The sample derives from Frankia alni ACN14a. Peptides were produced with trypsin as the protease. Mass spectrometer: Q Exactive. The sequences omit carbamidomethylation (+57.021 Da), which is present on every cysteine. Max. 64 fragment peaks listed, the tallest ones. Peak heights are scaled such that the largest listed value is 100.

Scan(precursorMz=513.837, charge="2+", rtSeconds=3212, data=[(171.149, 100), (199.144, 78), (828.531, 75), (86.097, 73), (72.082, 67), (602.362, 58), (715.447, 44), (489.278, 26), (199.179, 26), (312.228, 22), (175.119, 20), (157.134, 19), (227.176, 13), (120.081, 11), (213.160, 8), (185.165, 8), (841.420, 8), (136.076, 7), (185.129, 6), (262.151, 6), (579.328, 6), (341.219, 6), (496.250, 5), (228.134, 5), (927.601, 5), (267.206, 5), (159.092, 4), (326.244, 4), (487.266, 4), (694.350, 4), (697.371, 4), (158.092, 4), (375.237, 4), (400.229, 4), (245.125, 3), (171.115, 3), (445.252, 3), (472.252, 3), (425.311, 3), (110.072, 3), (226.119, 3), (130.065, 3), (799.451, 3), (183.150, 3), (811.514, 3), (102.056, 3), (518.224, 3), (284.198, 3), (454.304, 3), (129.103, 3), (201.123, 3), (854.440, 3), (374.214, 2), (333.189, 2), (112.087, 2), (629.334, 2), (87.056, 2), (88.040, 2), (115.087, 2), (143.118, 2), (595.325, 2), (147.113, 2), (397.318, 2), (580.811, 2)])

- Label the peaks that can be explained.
  175.119 [y1 +R] | 262.151 [y2 +S] | 375.237 [y3 +I] | 489.278 [y4 +N] | 602.362 [y5 +L] | 715.447 [y6 +L] | 828.531 [y7 +L] | 927.601 [y8 +V] | 199.144 [b2 +VV] | 312.228 [b3 +L] | 425.311 [b4 +L] | 158.092 [y1-NH3] | 245.125 [y2-NH3] | 472.252 [y4-NH3] | 171.149 [a2] | 397.318 [a4] | 185.165 [int. VL-CO] | 199.179 [int. LL-CO] | 201.123 [int. IS] | 213.160 [int. VL] | 227.176 [int. LL] | 228.134 [int. LN] | 326.244 [int. VLL] | 341.219 [int. LLN] | 454.304 [int. LLLN] | 72.082 [immonium V] | 86.097 [immonium L/I] | 87.056 [immonium N] | 112.087 [immonium R-NH3]

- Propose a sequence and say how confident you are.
  VVLLLNISR (99%)

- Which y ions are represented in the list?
  y1, y2, y3, y4, y5, y6, y7 and y8.

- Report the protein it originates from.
  Lipid II isoglutaminyl synthase (glutamine-hydrolyzing) subunit MurT (murD, Q0RSZ2), residues 132 to 140.

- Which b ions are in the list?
  b2, b3 and b4.

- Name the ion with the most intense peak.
  The m/z 171.149 peak is a2, meaning the first 2 residues (VV), charge 1+, minus CO.